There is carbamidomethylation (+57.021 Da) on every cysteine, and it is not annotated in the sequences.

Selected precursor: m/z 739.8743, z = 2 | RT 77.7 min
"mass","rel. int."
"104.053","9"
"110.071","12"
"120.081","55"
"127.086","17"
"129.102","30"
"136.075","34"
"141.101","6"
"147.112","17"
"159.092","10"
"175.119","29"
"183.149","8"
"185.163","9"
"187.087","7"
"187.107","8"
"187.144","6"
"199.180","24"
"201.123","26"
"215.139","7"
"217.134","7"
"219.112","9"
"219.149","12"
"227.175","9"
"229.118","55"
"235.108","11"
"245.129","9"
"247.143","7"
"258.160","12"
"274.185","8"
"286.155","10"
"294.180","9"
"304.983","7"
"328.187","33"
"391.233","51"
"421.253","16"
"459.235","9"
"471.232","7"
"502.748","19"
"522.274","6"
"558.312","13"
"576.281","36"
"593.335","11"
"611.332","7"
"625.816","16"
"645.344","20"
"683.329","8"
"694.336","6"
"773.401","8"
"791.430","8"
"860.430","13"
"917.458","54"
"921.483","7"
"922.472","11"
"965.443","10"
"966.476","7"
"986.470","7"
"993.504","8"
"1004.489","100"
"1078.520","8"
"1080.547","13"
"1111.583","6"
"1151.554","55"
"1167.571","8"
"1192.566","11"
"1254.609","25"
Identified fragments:
175.119 → y1
274.185 → y2
421.253 → y3
558.312 → y4
645.344 → y5
773.401 → y6
860.430 → y7
917.458 → y8
459.235 → y8^2
1004.489 → y9
502.748 → y9^2
1151.554 → y10
576.281 → y10^2
625.816 → y11^2
683.329 → y12^2
229.118 → b2
328.187 → b3
986.470 → y9-H2O
201.123 → a2
219.149 → internal VF-CO
235.108 → internal FS
247.143 → internal VF
471.232 → internal SHFV
110.071 → imm(H)
120.081 → imm(F)
Leading candidate: LDVFSGSQSHFVR
Estimated probability: 99%
Molecular formula: C66H99N19O20; Calculated monoisotopic mass: 1477.7314 Da; Mass error: +1.8 ppm; Share of listed intensity explained: 57%; Cleavages seen: 12 of 12

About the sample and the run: The proteins underwent trypsin digestion. How were the spectra acquired? On Q Exactive HF-X, using HCD.